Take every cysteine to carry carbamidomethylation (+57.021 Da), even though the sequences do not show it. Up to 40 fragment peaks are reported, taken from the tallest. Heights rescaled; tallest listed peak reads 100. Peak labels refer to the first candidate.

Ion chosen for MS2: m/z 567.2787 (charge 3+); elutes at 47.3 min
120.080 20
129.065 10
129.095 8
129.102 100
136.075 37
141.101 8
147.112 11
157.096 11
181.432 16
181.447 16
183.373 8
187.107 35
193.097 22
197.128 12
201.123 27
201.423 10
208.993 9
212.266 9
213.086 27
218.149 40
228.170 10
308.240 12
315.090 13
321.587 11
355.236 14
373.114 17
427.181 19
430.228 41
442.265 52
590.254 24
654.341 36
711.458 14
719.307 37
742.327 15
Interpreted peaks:
129.10  y1-H2O
147.11  y1
187.11  a2
197.13  int(VP)
201.12  y2-NH3
213.09  int(PD)
218.15  y2
228.17  int(VK)
373.11  int(CPD)
427.18  int(PDVD)
430.23  y4
442.27  b4
590.25  y5
654.34  b6
719.31  y6
ID: DVKVPDVDLECPDAK
ID confidence: high
Mods: only the fixed ones | Molecular formula: C72H118N18O27S | Monoisotopic mass: 1698.8135 Da | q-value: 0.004 | Protein: AHNAK nucleoprotein (Ahnak, E9Q616) | Location: 1935-1949 | Species: Mus musculus | Neutral mass: 1698.814 Da

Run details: organism=Mus musculus. Protease for the digest: trypsin. Run on Q Exactive.